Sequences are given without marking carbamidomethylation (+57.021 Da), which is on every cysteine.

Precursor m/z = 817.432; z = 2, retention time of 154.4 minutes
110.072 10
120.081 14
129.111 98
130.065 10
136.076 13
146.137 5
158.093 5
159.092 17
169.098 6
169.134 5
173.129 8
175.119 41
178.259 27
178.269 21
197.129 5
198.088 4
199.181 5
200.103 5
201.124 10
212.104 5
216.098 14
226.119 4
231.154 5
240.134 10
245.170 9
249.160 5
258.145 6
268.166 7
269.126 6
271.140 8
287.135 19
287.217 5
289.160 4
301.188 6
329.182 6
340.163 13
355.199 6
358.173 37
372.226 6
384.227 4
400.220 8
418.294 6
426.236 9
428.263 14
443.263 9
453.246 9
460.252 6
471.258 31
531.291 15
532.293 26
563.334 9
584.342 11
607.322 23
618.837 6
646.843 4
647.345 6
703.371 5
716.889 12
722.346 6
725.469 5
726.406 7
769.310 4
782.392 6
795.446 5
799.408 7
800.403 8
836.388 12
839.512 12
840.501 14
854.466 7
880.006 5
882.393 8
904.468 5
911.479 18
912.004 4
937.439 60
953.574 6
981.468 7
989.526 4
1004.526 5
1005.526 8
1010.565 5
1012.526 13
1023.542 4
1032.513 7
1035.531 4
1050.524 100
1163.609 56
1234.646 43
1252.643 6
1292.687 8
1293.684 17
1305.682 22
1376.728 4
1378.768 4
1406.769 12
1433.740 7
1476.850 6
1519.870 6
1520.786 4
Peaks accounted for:
  175.12 y(1) +R
  460.25 y(4) +GLD
  607.32 y(5) +F
  722.35 y(6) +D
  836.39 y(7) +N
  937.44 y(8) +T
  1050.52 y(9) +I
  1163.61 y(10) +I
  1234.65 y(11) +A
  1305.68 y(12) +A
  1376.73 y(13) +A
  1433.74 y(14) +G
  1520.79 y(15) +S
  201.12 b(2) +IS
  258.15 b(3) +G
  329.18 b(4) +A
  400.22 b(5) +A
  471.26 b(6) +A
  584.34 b(7) +I
  158.09 y(1)-NH3
  1032.51 y(9)-H2O
  240.13 b(3)-H2O
  453.25 b(6)-H2O
  173.13 a(2)
  301.19 a(4)
  372.23 a(5)
  443.26 a(6)
  198.09 internal-TN-H2O
  200.10 internal-GAA
  216.10 internal-TN
  271.14 internal-GAAA
  287.14 internal-SGAA
  120.08 immonium F
Ranked matches: {"ISGAAAIITNDFGLDR": 0.99}
Modifications: none | Calculated monoisotopic mass: 1632.8471 Da | Share of listed intensity explained: 46% | Bond coverage: 13 of 15 | Protein match: Probable acetyl-CoA synthetase protein (RHE_CH03773, Q2K3R4) | Protein positions: 125-140 | Protein's organism: Rhizobium etli | Neutral mass: 1632.849 Da | Residues the ladder does not order: G13-D15

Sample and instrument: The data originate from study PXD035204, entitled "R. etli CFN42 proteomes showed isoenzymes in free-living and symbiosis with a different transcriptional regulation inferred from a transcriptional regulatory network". The sample analysed here came from Rhizobium etli CFN 42. Comparative proteomics of Rhizobium etli CFN42 grown free-living for 6 h in ammonium-succinate minimal medium versus bacteroids isolated from Phaseolus vulgaris nodules at 18 days post-inoculation. Protein profiles were used to identify condition-specific isoenzymes and to infer transcriptional regulatory networks for each state. Sample details: strain: CFN42; material: free-living cells; setting: free-living culture; time: 6 h growth; medium: minimal medium with ammonium chloride and succinate. For digestion, trypsin was used. Setup: LTQ, HCD.